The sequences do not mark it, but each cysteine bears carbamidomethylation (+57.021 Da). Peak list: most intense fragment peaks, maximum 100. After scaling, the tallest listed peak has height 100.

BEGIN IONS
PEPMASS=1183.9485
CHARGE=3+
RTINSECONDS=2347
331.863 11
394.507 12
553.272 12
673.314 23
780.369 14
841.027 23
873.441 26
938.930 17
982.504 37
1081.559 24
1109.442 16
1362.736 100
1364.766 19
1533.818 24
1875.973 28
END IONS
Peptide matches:
- AEIMDLLSPIGGVYQAGTLSGNPLAVCAGLSALYK	60%
- something else	40%
Measured neutral mass: 3548.824 Da
Peak labels: 673.314 b6 | 873.441 b8 | 982.504 y9 | 1081.559 y10 | 1362.736 y13 | 1533.818 y15

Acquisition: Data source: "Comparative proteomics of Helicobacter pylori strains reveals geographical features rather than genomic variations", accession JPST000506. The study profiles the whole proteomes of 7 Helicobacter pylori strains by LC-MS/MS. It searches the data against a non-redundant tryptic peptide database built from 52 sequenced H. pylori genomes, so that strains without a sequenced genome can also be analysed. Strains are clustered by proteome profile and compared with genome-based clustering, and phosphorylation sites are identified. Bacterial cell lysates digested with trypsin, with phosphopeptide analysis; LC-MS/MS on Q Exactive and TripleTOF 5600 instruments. Sample details: organism: Helicobacter pylori. For digestion, trypsin was used.